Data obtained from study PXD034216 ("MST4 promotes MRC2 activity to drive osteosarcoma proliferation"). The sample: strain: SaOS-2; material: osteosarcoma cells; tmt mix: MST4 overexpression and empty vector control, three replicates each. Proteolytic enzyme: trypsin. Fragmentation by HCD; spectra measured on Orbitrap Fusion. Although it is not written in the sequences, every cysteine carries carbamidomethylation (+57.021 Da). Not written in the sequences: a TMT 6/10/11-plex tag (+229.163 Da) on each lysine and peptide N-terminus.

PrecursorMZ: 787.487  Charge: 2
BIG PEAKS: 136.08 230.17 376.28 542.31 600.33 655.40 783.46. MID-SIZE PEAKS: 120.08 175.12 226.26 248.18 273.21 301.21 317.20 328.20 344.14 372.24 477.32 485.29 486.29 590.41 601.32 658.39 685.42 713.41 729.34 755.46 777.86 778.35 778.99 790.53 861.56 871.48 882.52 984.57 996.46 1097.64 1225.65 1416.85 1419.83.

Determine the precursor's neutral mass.
Neutral mass = 2 × (m/z − 1.00728) = 1572.959 Da.

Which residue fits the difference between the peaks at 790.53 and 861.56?
The residue mass of alanine (A) is 71.04, which matches the gap of 71.03.

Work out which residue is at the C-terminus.
Lysine, written K.

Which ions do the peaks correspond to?
376.28 is y1 +K; 477.32 is y2 +T; 590.41 is y3 +L; 790.53 is y5 +SL; 861.56 is y6 +A; 301.21 is b1 +A; 372.24 is b2 +A; 486.29 is b3 +N; 600.33 is b4 +N; 713.41 is b5 +I; 871.48 is b7 +AS; 984.57 is b8 +L; 1097.64 is b9 +L; 273.21 is a1; 685.42 is a5; 230.17 is cleaved tag

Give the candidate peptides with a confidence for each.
{"AANNIASLLTK": "99%"}

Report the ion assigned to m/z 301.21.
The signal at m/z 301.21 corresponds to b1, namely the first residue (A), charge 1+.